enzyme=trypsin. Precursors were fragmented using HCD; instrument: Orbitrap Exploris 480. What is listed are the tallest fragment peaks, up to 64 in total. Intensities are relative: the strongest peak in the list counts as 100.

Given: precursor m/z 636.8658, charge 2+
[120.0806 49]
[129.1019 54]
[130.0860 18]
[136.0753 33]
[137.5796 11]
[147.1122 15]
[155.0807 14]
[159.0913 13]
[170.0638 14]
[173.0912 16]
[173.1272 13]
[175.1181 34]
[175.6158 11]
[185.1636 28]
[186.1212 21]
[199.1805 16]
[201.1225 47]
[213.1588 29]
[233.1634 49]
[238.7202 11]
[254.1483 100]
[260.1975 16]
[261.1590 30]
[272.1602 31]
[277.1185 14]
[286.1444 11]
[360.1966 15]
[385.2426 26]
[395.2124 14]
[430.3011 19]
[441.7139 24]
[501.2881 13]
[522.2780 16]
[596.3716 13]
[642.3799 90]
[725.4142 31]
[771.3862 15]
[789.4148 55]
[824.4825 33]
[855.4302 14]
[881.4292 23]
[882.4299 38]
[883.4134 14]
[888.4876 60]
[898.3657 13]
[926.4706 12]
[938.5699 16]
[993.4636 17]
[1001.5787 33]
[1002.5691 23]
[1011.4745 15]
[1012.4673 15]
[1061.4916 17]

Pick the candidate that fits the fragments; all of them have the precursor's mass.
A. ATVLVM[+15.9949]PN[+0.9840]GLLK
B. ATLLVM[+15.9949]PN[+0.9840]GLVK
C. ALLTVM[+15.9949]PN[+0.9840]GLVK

The answer is A.

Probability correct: 98%
Fragment annotation: y1 = 147.1122, y2 = 260.1975, y4 = 430.3011, y6 = 642.3799, y7 = 789.4148, y7^2 = 395.2124, y8 = 888.4876, y9 = 1001.5787, y9^2 = 501.2881, b2 = 173.0912, b3 = 272.1602, b4 = 385.2426, y1-H2O = 129.1019, y1-NH3 = 130.0860, y7-CH4SO = 725.4142, y8-CH4SO = 824.4825, b2-H2O = 155.0807, b3-H2O = 254.1483, b9-H2O = 882.4299, b9-NH3 = 883.4134, internal-TV-CO = 173.1272, internal-VL-CO = 185.1636, internal-TV = 201.1225, internal-VL = 213.1588, internal-LVM[+15.9949] = 360.1966